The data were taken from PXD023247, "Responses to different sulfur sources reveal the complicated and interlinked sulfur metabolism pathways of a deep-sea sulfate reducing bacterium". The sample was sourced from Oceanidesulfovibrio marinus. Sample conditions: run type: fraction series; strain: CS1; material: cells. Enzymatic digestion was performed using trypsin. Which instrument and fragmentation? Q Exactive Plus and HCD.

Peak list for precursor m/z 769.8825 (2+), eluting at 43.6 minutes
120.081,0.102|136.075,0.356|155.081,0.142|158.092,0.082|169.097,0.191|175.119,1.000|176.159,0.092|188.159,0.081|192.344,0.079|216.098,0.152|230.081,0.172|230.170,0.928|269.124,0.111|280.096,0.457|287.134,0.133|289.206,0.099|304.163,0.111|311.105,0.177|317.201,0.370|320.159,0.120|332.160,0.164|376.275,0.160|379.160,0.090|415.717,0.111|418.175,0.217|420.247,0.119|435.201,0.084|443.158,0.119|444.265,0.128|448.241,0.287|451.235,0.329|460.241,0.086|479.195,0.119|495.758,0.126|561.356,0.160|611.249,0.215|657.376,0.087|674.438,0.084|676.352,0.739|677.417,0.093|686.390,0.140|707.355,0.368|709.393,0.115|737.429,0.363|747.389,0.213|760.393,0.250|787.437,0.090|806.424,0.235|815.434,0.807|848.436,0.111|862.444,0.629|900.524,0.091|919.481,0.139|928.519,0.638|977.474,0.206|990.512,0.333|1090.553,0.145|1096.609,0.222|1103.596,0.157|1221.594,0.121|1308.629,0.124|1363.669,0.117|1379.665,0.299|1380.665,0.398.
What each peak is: 280.10 y2; 443.16 y3; 611.25 y5; 444.27 b2; 686.39 b4; 815.43 b5; 928.52 b6; 1096.61 b8; 216.10 y2-CH4SO; 379.16 y3-CH4SO; 787.44 a5; 900.52 a6; 332.16 internal PAY; 479.20 internal PAYM(+15.99); 136.08 imm. Y; 230.17 whole tag
ID: (+229.16)-VDLEELPAYM(+15.99)N
Conf.: secure, 99%
Not ruled out: n/a
Mass error: -2.1 ppm; Matched intensity: 32%; Cleavages seen: 6 of 10; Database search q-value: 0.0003; Precursor neutral mass: 1537.750 Da; Peptide ends: one end was not made by the enzyme; Residues whose order the peaks leave open: V1-D2, L3-E4, P7-A8, M10-N11